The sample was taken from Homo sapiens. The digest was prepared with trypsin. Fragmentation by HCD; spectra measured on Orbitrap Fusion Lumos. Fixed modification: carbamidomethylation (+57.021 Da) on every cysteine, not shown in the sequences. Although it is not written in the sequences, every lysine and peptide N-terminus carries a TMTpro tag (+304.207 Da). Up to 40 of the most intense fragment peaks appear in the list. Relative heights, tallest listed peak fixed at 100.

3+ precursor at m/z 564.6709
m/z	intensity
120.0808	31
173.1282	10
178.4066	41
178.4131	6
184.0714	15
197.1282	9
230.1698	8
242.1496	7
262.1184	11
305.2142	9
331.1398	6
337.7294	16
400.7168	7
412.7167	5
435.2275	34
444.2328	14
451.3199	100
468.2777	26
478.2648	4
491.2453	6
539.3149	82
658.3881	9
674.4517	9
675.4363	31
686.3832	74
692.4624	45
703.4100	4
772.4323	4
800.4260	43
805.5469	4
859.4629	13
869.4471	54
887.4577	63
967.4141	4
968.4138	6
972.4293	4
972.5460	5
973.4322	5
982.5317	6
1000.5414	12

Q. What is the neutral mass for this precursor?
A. Neutral mass: 1690.991 Da; formula: (m/z − 1.00728) × 3.

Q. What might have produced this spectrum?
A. {"YAFNSLQLK": 0.99}

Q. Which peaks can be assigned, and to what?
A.
451.3199 → y1 +K
692.4624 → y3 +QL
805.5469 → y4 +L
468.2777 → b1 +Y
539.3149 → b2 +A
686.3832 → b3 +F
800.4260 → b4 +N
887.4577 → b5 +S
1000.5414 → b6 +L
674.4517 → y3-18
675.4363 → y3-17
869.4471 → b5-18
982.5317 → b6-18
658.3881 → a3
772.4323 → a4
859.4629 → a5
972.5460 → a6
242.1496 → internal LQ
262.1184 → internal FN
120.0808 → immonium F
305.2142 → whole tag

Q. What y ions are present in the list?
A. y1, y3 and y4.

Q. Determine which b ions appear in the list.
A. b1, b2, b3, b4, b5 and b6.